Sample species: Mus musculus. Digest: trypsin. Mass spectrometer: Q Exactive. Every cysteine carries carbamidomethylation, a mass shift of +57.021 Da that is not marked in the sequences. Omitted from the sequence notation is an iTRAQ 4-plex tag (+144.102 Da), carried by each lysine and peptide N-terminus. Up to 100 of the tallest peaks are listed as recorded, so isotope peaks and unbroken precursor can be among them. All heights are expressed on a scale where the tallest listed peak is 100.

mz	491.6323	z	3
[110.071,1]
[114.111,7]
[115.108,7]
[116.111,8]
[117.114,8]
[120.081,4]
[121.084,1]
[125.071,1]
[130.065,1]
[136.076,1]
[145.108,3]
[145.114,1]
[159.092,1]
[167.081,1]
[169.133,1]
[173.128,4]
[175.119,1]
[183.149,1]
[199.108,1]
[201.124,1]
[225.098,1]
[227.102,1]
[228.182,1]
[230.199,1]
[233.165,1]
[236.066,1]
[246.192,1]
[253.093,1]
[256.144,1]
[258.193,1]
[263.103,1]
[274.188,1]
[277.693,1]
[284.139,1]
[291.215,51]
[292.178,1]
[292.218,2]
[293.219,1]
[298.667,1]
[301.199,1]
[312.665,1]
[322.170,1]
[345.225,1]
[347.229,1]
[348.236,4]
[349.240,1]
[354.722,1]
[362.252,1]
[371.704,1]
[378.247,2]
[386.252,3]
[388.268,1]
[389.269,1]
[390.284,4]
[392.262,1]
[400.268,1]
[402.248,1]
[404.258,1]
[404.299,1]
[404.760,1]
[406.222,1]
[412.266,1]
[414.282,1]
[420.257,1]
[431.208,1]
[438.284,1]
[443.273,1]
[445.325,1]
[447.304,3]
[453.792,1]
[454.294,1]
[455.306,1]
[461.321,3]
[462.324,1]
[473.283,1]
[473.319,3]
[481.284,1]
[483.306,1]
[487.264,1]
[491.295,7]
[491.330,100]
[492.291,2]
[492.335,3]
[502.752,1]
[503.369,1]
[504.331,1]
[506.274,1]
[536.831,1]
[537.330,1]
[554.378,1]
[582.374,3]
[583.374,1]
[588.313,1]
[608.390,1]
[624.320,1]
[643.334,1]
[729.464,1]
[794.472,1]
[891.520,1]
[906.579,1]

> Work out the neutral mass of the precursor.
The m/z less the proton mass (1.00728), all multiplied by 3, is 1471.875 Da.

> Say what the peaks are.
y1 291.215, y2 348.236, y3 461.321, y4 608.390, y5 794.472, y6 891.520, b1 258.193, b2 386.252, b3 483.306, b4 582.374, y1-17 274.188, a1 230.199, a3 455.306, a4 554.378, int. PW-28 256.144, int. PW 284.139, int. PWF 431.208, imm. F 120.081, imm. W 159.092, cleaved tag 145.108, tag reporter 114.111, tag reporter 115.108, tag reporter 116.111, tag reporter 117.114, imm. F M+1 121.084, y1 M+1 292.218, y2 M+1 349.240, y3 M+1 462.324, b4 M+1 583.374

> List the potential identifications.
{"LQPVPWFIGK": 0.99}

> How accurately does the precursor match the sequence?
The m/z calculates to 491.6338, so the error is -3.0 ppm.

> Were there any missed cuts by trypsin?
Missed cleavages: none.